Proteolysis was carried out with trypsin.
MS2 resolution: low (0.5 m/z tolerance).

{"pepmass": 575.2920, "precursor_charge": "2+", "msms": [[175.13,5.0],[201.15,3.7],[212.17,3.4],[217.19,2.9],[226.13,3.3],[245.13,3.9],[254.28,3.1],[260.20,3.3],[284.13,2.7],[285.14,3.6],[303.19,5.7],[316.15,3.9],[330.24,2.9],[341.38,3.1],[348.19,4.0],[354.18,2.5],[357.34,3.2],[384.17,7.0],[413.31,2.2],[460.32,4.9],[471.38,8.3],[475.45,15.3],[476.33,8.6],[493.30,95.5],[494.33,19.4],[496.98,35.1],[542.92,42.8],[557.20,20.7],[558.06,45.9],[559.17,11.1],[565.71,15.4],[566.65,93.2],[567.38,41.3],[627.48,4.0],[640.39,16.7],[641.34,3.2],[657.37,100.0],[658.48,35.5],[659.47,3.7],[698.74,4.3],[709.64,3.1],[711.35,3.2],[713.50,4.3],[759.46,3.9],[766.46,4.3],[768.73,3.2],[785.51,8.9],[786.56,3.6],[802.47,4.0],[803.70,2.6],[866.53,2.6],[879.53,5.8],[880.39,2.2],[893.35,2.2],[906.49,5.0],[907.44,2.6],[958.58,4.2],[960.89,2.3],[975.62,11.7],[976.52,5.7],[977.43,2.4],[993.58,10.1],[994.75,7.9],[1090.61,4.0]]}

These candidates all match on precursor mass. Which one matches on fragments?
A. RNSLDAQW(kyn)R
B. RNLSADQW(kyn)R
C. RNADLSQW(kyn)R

B
Ion matches (b and y): 9 for A, 11 for B and 8 for C.

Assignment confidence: probable
Marked peaks:
175.13 → y1
254.28 → b2-NH3
348.19 → y2-NH3
471.38 → b4
475.45 → y3-H2O
493.30 → y3
494.33 → y3 M+1
566.65 → prec-H2O²⁺
640.39 → b6-NH3
641.34 → b6-NH3 M+1
657.37 → b6
658.48 → b6 M+1
766.46 → y6
785.51 → b7
786.56 → b7 M+1
879.53 → y7
880.39 → y7 M+1
958.58 → b8-NH3
975.62 → b8
993.58 → y8
994.75 → y8 M+1